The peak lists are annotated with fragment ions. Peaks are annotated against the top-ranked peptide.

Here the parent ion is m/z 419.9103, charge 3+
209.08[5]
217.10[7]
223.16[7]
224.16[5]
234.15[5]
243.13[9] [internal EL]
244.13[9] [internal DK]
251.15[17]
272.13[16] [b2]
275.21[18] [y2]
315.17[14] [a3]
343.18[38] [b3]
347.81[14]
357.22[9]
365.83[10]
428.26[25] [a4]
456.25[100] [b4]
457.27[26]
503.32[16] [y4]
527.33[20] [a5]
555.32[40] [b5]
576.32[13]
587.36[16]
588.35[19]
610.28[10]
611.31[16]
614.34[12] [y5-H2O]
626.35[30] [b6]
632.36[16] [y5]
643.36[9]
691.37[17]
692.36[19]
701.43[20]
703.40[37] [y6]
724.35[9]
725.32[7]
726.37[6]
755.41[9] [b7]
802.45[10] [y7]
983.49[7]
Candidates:
* RDAIVAELDKK (0.99)
PTMs: none; Formula: C54H96N16O18; Theoretical neutral mass: 1256.7089 Da; Mass error: +0.2 ppm; Explained intensity: 61%; Cleavages seen: 7 of 10; Organism: Oncorhynchus mykiss

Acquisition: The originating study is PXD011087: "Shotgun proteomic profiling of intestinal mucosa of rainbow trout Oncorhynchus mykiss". The sample material stems from Oncorhynchus mykiss. The protein sample was treated with trypsin for digestion. Acquisition was done on TripleTOF 5600.